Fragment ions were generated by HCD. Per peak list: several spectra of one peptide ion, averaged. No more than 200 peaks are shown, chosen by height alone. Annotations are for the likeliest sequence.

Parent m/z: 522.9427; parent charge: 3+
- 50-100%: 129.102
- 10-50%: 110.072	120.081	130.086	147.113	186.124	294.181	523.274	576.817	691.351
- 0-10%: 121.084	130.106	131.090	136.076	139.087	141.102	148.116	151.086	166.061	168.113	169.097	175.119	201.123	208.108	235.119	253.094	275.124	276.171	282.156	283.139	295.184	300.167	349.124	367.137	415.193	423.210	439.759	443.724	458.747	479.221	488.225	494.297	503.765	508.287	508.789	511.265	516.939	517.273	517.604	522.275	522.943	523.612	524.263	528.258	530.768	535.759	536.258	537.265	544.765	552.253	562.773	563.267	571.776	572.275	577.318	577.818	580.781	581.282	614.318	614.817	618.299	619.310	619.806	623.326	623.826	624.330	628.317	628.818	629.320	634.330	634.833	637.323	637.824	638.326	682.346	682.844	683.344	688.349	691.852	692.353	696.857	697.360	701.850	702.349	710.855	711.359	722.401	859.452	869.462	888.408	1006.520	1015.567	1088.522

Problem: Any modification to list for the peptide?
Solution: No, nothing to report.

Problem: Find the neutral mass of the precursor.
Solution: The calculation (m/z − 1.00728) × 3 returns 1565.806 Da.

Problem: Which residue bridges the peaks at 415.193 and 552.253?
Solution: Measured gap 137.060 versus residue mass 137.059: a match to histidine (H).

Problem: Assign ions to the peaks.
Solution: 110.072 Imm-H | 120.081 Imm-F | 121.084 Imm-F M+1 | 129.102 y1-H2O | 130.086 y1-NH3 | 130.106 y1-H2O M+1 | 131.090 y1-NH3 M+1 | 147.113 y1 | 148.116 y1 M+1 | 168.113 b2-H2O | 169.097 b2-NH3 | 186.124 b2 | 201.123 int(SL) | 253.094 int(DH) | 275.124 int(HH) | 276.171 y2-H2O | 282.156 b3-H2O | 283.139 b3-NH3 | 294.181 y2 | 295.184 y2 M+1 | 300.167 b3 | 367.137 int(NDH) | 415.193 b4 | 423.210 b7²⁺ | 439.759 y7²⁺ | 494.297 y4 | 508.287 y8²⁺ | 508.789 y8²⁺ M+1 | 516.939 parent-H2O³⁺ | 517.273 parent-H2O³⁺ M+1 | 517.604 parent-H2O³⁺ M+2 | 522.275 int(HRVE) | 522.943 parent³⁺ | 523.274 parent³⁺ M+1 | 523.612 parent³⁺ M+2 | 524.263 a5 | 528.258 b9-H2O²⁺ | 537.265 b9²⁺ | 552.253 b5 | 571.776 b10-H2O²⁺ | 572.275 b10-H2O²⁺ M+1 | 576.817 y9²⁺ | 577.318 y9²⁺ M+1 | 577.818 y9²⁺ M+2 | 580.781 b10²⁺ | 581.282 b10²⁺ M+1 | 628.317 b11-H2O²⁺ | 628.818 b11-H2O²⁺ M+1 | 629.320 b11-H2O²⁺ M+2 | 634.330 y10²⁺ | 634.833 y10²⁺ M+1 | 637.323 b11²⁺ | 637.824 b11²⁺ M+1 | 638.326 b11²⁺ M+2 | 682.346 y11-H2O²⁺ | 682.844 y11-H2O²⁺ M+1 | 683.344 y11-H2O²⁺ M+2 | 691.351 y11²⁺ | 691.852 y11²⁺ M+1 | 692.353 y11²⁺ M+2 | 701.850 b12-H2O²⁺ | 702.349 b12-H2O²⁺ M+1 | 710.855 b12²⁺ | 711.359 b12²⁺ M+1 | 722.401 y6 | 1015.567 y8

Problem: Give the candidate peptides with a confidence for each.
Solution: GKNDHHRVESLFK
Match probability: 0.99
Other possibilities: none found